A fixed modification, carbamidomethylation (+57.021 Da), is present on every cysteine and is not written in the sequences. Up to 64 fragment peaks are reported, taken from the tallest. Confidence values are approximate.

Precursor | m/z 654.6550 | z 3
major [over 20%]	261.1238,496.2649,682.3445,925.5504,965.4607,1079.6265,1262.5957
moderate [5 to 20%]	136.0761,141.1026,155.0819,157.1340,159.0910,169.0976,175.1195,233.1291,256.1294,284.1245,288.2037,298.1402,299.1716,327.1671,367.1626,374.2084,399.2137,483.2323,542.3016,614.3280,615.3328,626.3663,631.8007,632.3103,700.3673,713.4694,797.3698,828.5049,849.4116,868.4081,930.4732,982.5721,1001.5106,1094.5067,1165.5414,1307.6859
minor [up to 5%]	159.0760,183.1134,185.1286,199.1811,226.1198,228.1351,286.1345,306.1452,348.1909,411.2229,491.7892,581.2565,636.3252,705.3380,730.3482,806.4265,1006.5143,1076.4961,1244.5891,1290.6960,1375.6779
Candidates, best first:
1. TGPAPYLPAEPADWPHSR [99%]
Molecular formula: C90H128N24O26
Backbone bonds with an ion: 14 of 17
Organism: Streptomyces rimosus
Stretches of unproven order: T1-G2, P5-Y6, H16-S17
Identified fragments: imm. Y at 136.0761 | b2 at 159.0760 | imm. W at 159.0910 | y1 at 175.1195 | internal GPA at 226.1198 | a3 at 228.1351 | b3 at 256.1294 | internal PAD at 284.1245 | internal PAE at 298.1402 | a4 at 299.1716 | b4 at 327.1671 | internal PYL at 374.2084 | y3 at 399.2137 | internal LPAE at 411.2229 | y8^2 at 483.2323 | y4 at 496.2649 | internal PAPYL at 542.3016 | internal PAEPAD at 581.2565 | y11^2 at 631.8007 | y5 at 682.3445 | b7 at 700.3673 | y6 at 797.3698 | y7 at 868.4081 | y8 at 965.4607 | y9-H2O at 1076.4961 | y9 at 1094.5067 | y10 at 1165.5414 | y11-H2O at 1244.5891 | y11 at 1262.5957 | y12 at 1375.6779

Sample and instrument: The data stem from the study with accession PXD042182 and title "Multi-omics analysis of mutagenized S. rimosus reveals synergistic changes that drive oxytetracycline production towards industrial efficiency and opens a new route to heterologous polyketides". The sample material stems from Streptomyces rimosus subsp. rimosus. Conditions of this sample: material: cells. Cleavage enzyme: trypsin. Source instrument: Q Exactive HF. The software merged each recognised isotope cluster into one peak at charge 1.